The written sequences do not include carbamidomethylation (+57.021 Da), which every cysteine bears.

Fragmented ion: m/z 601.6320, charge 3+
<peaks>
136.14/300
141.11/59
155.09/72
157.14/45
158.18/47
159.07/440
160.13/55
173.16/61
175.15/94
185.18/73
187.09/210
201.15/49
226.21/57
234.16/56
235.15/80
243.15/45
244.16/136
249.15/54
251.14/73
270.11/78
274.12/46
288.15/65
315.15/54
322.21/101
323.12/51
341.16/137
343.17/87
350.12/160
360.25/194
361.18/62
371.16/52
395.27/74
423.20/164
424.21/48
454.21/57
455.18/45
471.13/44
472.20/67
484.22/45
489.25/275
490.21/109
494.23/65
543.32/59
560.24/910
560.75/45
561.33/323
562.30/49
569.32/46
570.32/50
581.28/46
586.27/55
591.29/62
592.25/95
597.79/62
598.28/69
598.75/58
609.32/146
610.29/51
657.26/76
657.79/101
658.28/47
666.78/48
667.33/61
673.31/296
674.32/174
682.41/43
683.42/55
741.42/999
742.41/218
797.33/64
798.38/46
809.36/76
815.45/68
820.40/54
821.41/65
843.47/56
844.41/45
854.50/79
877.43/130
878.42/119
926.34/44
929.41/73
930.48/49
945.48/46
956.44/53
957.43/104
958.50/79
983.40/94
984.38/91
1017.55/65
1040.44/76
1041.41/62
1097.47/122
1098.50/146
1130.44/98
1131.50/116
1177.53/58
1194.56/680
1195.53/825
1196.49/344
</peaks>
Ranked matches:
1. DATAIHPGYGFLAENAR | confident
Modified residues: none
Matched intensity: 41%
Bonds covered: 12 of 16
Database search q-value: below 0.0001
From protein: Biotin carboxylase (Tery_3707, Q10YA8)
Residues: 75-91
Assigned peaks: 560.24 [y5]; 1194.56 [y11]; 159.07 [a2]; 136.14 [Imm-Y]; 673.31 [y6]; 489.25 [y4]; 187.09 [b2]; 360.25 [y3]; 609.32 [b6]; 341.16 [b4-H2O]; 877.43 [y8]; 1097.47 [y10]; 490.21 [y4 M+1]; 1130.44 [b11]; 592.25 [b6-NH3]; 175.15 [y1]; 983.40 [b10]; 343.17 [y3-NH3]; 270.11 [b3-H2O]; 1040.44 [y9]; 288.15 [b3]; 1041.41 [y9 M+1]; 591.29 [b6-H2O]; 597.79 [y11++]; 361.18 [y3 M+1]; 454.21 [b5-H2O]; 820.40 [y7]; 610.29 [b6 M+1]; 926.34 [b9]

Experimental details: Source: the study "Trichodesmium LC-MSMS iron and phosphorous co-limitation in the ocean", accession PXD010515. The sample was sourced from Trichodesmium erythraeum IMS101. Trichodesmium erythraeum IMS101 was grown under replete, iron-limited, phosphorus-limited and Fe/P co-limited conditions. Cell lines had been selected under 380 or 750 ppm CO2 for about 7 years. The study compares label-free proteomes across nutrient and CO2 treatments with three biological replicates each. Sample conditions: strain: IMS101. Digestion was done with trypsin. Mass spectrometer: Orbitrap Fusion. Low-resolution MS/MS; allow 0.5 m/z on fragment masses.